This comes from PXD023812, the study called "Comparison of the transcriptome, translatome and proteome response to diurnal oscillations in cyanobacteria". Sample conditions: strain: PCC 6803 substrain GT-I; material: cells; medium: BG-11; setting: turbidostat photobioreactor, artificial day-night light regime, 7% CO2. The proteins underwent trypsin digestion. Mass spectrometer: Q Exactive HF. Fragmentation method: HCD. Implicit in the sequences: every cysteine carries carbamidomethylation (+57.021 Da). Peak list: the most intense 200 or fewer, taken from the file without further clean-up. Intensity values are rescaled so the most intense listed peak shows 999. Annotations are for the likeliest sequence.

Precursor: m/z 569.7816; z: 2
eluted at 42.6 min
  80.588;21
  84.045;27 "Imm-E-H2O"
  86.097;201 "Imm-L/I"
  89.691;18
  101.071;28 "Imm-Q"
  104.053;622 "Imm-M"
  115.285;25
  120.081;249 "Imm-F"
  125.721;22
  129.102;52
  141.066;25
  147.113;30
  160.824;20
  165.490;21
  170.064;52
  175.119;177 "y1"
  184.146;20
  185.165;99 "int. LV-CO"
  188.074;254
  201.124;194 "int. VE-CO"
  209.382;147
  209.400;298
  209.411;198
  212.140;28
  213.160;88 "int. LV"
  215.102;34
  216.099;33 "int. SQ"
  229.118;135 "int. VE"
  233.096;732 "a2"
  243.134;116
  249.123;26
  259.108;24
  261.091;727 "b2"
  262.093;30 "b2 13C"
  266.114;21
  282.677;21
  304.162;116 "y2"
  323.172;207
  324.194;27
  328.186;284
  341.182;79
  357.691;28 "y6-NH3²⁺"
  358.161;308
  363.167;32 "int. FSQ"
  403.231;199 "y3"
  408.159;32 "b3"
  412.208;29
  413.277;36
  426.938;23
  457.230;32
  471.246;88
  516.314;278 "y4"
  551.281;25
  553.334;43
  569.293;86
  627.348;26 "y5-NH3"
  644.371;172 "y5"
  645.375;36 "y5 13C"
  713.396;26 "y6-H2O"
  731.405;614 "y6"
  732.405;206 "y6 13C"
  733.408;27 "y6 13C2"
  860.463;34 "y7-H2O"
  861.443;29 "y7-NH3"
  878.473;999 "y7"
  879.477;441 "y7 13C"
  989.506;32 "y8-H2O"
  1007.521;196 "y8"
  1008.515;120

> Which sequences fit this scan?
{"MEFSQLVER": "near certain"}

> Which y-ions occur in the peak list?
y1, y2, y3, y4, y5, y6, y7 and y8.

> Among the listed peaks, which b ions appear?
b2 and b3.

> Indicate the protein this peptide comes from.
UDP-3-O-acylglucosamine N-acyltransferase (lpxD, Q55612), residues 1 to 9.

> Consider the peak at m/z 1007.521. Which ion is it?
Peak m/z 1007.521 -> y8: the last 8 residues (EFSQLVER), charge 1+.